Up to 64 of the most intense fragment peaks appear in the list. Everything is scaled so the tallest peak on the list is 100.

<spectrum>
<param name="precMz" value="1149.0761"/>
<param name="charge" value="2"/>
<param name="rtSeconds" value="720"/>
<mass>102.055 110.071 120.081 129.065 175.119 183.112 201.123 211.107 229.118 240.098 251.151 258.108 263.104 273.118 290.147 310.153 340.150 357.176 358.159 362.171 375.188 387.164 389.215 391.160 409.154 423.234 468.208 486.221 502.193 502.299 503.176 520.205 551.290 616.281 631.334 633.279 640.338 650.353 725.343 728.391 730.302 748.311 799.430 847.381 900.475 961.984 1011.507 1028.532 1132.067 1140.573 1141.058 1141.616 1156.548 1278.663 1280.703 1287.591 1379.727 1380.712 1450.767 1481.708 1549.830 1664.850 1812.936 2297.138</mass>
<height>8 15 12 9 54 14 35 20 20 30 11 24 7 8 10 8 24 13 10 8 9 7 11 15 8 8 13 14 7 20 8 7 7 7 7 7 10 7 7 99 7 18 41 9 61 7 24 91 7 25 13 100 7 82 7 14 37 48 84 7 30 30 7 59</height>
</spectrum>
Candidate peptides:
* EVEQFDVATHLQTAPELVDR (99%)
Mods: none | Chemical formula: C100H157N27O35 | Monoisotopic mass: 2296.1335 Da | Precursor error: +1.8 ppm | Explained intensity: 85% | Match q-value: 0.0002 | Observed mass: 2296.138 Da | Stretches of unproven order: E1-V2
Peak assignments:
102.06	a1
110.07	H immonium
120.08	F immonium
175.12	y1
201.12	a2
211.11	b2-18
229.12	b2
240.10	internal EQ-18
251.15	internal HL
258.11	internal EQ
263.10	internal FD
273.12	y2-17
290.15	y2
340.15	b3-18
357.18	internal VEQ
358.16	b3
362.17	internal FDV
389.22	y3
391.16	internal QFD
423.23	internal ATHL
468.21	b4-18
486.22	b4
502.30	y4
520.21	internal EQFD
631.33	y5
633.28	b5
728.39	y6
730.30	b6-18
748.31	b6
799.43	y7
847.38	b7
900.48	y8
961.98	y17-17^2
1011.51	y9-17
1028.53	y9
1140.57	parent-17^2
1141.62	y10
1278.66	y11
1379.73	y12
1450.77	y13
1481.71	b13-17
1549.83	y14
1664.85	y15
2297.14	parent

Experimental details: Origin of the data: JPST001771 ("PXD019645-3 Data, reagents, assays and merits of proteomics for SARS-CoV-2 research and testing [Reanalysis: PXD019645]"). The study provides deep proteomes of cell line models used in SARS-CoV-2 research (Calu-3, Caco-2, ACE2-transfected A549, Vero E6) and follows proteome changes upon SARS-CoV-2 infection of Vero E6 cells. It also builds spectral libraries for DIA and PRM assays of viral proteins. Conditions of this sample: material: cells. Digest: trypsin. The mass spectrometer was Orbitrap Fusion Lumos.